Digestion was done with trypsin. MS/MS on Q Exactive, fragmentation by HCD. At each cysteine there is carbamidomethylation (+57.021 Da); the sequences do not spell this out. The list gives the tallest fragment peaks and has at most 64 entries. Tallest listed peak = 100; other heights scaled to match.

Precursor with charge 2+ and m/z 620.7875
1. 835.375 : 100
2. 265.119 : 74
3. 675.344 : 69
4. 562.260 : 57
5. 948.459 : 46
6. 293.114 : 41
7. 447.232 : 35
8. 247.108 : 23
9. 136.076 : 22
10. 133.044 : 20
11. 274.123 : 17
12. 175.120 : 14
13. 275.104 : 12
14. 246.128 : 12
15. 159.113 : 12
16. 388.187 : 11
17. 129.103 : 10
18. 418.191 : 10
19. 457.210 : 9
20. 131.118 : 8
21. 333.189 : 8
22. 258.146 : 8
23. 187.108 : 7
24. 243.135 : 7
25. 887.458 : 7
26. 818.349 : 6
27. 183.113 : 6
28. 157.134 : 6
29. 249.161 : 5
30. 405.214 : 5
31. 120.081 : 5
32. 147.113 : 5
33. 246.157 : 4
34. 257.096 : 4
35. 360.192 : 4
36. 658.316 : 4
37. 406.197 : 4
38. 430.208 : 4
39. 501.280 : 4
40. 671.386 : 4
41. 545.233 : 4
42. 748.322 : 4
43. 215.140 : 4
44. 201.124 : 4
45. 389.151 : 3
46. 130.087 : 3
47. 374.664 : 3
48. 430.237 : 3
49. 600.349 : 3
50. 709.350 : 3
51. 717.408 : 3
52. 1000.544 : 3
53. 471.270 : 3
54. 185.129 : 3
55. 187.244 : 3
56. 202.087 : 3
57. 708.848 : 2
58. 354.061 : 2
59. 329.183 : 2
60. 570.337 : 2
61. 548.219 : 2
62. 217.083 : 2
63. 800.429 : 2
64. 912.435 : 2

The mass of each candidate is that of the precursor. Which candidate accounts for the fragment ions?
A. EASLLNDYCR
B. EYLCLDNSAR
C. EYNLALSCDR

Choice B (EYLCLDNSAR).

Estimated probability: 99%
Peak identities: {"imm. C(cam)": 133.044, "imm. Y": 136.076, "y(1)": 175.120, "LC-CO internal": 246.128, "y(2)": 246.157, "a(2)": 265.119, "LC internal": 274.123, "b(2)-H2O": 275.104, "b(2)": 293.114, "y(3)": 333.189, "b(3)-H2O": 388.187, "CLD internal": 389.151, "b(3)": 406.197, "y(7)^2": 418.191, "y(4)-NH3": 430.208, "y(4)": 447.232, "y(5)-NH3": 545.233, "b(4)-H2O": 548.219, "y(5)": 562.260, "y(6)-NH3": 658.316, "y(6)": 675.344, "y(7)-NH3": 818.349, "y(7)": 835.375, "y(8)": 948.459}